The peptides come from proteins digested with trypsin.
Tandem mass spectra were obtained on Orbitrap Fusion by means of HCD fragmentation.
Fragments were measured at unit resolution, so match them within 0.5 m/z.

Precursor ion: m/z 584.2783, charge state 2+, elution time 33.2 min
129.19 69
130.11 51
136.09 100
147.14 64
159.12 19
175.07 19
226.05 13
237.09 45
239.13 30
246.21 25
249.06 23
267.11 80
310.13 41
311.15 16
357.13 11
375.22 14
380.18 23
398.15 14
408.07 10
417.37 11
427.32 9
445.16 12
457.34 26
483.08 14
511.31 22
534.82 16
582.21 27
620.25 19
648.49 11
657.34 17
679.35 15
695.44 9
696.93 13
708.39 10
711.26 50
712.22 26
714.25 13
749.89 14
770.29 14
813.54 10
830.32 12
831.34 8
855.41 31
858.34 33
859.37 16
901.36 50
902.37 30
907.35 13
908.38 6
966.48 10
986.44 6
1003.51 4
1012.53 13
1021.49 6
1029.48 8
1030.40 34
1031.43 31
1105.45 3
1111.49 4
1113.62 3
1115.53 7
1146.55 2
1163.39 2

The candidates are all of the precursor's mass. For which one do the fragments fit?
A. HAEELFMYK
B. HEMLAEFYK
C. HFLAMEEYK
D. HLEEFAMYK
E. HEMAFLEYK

B, which is HEMLAEFYK.

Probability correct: 0.99
Fragment annotation: y1 (147.14) | y2 (310.13) | y3 (457.34) | y5 (657.34) | y6 (770.29) | y7 (901.36) | y8 (1030.40) | b2 (267.11) | b3 (398.15) | b5 (582.21) | b6 (711.26) | b7 (858.34) | b8 (1021.49) | b2-H2O (249.06) | b3-H2O (380.18) | b8-H2O (1003.51) | a2 (239.13) | a7 (830.32) | b4 or b8^2 (511.31) | Y immonium (136.09) | b6 13C (712.22) | b7 13C (859.37) | y7 13C (902.37)